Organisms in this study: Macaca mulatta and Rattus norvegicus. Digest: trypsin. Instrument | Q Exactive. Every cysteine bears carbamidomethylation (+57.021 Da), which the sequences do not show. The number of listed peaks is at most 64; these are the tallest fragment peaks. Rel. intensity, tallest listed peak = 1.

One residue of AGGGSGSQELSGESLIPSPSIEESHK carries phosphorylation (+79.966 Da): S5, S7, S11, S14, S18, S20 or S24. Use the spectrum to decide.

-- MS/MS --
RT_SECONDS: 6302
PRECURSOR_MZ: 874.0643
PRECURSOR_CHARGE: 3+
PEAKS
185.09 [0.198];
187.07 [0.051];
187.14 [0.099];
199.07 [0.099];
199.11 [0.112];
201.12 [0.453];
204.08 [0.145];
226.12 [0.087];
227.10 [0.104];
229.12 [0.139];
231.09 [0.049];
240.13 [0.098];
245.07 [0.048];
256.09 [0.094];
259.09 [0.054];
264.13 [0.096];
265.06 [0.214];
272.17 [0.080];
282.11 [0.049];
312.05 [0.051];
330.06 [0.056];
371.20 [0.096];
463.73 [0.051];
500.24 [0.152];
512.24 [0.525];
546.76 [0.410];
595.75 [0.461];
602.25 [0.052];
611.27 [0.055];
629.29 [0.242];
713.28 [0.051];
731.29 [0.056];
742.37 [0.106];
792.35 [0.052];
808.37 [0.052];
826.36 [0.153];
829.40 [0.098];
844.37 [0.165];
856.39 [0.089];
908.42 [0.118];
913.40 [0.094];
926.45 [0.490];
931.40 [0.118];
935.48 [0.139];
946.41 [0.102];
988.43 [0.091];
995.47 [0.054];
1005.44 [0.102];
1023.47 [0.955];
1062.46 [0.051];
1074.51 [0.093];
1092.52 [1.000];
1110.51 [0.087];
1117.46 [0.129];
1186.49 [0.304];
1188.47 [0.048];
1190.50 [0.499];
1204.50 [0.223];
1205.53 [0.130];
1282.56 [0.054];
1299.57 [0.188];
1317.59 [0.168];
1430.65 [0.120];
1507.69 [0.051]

With the modification on S18 there is a fit to y(8)^2+ at 463.73, y(7) at 829.40 and y(8) at 926.45; with it on S20 there is not. When tested against y(10)^2+ at 595.75, y(10) at 1190.50 and b(14) at 1204.50, the placement at S18 holds and the placement at S14 does not. Evidence: y(4) at 500.24, y(5) at 629.29 and y(8) at 926.45. Fits S18. Does not fit S24. AGGGSGSQELSGESLIPS(ph)PSIEESHK, modified at S18.

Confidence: 0.99
Marked peaks:
1092.52 y(10)-98
1190.50 y(10)
926.45 y(8)
595.75 y(10)^2+
201.12 LS internal
546.76 y(10)-98^2+
1186.49 b(14)-18
629.29 y(5)
1204.50 b(14)
265.06 PS(ph) internal
185.09 PS internal
1299.57 b(15)-18
1317.59 b(15)
844.37 b(10)
826.36 b(10)-18
500.24 y(4)
1117.46 b(13)
1430.65 b(16)
931.40 b(11)
742.37 y(6)
829.40 y(7)
371.20 y(3)
913.40 b(11)-18
988.43 b(12)
731.29 b(9)
611.27 y(5)-18
259.09 EE internal
995.47 y(9)-98
808.37 y(14)-17^2+
602.25 b(8)
187.07 GE internal
463.73 y(8)^2+
713.28 b(9)-18
231.09 EE-28 internal